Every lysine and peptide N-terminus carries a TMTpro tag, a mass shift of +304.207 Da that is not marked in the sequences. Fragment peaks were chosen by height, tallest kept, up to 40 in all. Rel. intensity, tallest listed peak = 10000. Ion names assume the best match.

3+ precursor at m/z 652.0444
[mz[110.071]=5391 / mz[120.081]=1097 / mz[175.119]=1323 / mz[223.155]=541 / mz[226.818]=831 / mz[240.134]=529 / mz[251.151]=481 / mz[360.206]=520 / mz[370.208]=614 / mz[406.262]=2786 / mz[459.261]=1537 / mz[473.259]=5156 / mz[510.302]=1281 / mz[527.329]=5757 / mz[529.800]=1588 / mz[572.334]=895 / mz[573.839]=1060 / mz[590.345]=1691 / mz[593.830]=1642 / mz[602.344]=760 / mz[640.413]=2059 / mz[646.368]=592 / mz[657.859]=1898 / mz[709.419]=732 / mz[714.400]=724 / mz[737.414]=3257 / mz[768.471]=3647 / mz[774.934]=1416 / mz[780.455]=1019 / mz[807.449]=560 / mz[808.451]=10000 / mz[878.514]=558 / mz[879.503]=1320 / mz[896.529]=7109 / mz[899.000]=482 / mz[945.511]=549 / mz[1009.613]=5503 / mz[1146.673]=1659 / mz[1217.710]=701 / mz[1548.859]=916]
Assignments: y1 at 175.12, y5 at 527.33, y6 at 640.41, y7 at 768.47, y8 at 896.53, y9 at 1009.61, y10 at 1146.67, y10++ at 573.84, y11 at 1217.71, y14 at 1548.86, y14++ at 774.93, b1 at 406.26, b3 at 590.35, b4 at 737.41, b5 at 808.45, b6 at 945.51, b6++ at 473.26, b7++ at 529.80, b8++ at 593.83, b9++ at 657.86, b10++ at 714.40, y5-NH3 at 510.30, y8-NH3 at 879.50, b3-H2O at 572.33, a4 at 709.42, a5 at 780.46, precursor-NH3+++ at 646.37, internal-HL-CO at 223.16, internal-PAA at 240.13, internal-HL at 251.15, internal-LQQ at 370.21, immonium H at 110.07, immonium F at 120.08
ID: TPSFAHLQQIPAAIR
ID confidence: 0.99
Modified residues: only the fixed ones; Share of listed intensity explained: 93%; Bond coverage: 10 of 14; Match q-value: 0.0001; Observed mass: 1953.111 Da; Order not fixed by the main ion series: P2-S3, P11-I14

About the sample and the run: The protein sample was treated with trypsin for digestion. The mass spectrometer was Orbitrap Fusion Lumos.